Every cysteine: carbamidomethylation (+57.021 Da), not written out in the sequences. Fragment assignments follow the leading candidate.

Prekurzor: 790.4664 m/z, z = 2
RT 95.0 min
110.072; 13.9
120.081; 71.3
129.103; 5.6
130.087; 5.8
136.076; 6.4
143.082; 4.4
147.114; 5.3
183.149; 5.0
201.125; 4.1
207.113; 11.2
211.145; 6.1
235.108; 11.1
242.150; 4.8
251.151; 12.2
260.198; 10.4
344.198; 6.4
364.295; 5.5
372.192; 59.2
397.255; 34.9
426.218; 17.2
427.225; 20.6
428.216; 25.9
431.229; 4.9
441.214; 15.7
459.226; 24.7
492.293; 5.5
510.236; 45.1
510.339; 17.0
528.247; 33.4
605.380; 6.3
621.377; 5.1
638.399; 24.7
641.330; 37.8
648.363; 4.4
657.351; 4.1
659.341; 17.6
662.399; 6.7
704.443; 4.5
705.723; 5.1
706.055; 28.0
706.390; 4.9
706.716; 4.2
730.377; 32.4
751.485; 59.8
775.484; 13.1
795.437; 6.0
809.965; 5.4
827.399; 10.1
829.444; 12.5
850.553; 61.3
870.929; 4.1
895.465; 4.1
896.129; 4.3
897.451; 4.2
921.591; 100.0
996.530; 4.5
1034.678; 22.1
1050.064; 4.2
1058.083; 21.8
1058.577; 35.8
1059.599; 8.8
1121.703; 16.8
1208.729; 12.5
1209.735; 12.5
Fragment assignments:
immonium H: 110.07
immonium F: 120.08
y1-H2O+: 129.10
y1-NH3+: 130.09
y1+: 147.11
internal SL: 201.13
b2-H2O+: 207.11
internal FS: 235.11
internal LQ: 242.15
internal IH: 251.15
y2+: 260.20
a3+: 344.20
b3+: 372.19
y3+: 397.26
a4+: 431.23
b4-H2O+: 441.21
b4+: 459.23
internal LQIH: 492.29
y4+: 510.34
b5-H2O+: 528.25
y5-NH3+: 621.38
y5+: 638.40
b6-H2O+: 641.33
b6+: 659.34
b7+: 730.38
y6+: 751.49
b8+: 829.44
y7+: 850.55
y8+: 921.59
y9+: 1034.68
y10+: 1121.70
y11+: 1208.73
y11+ M+1: 1209.74
Possible peptides:
  [-17.0265]-QLFSSLAVLQIHLK (high)
PTMs: cyclisation to pyroglutamate on the N-terminus; Formula: C75H122N18O19; Monoisotopic mass: 1578.9134 Da; Error: +3.1 ppm; Matched intensity: 70%; Bond coverage: 11 of 13; Protein's organism: Homo sapiens; Measured neutral mass: 1578.918 Da; Order not shown by the fragments: Q1-F3

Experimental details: Organism: Homo sapiens. Sample conditions: strain: U2OS; treatment: hydroxyurea; time: 24 h; extract: His10-SUMO-2 conjugate purification (denaturing). The digest was prepared with trypsin. Fragmented using HCD.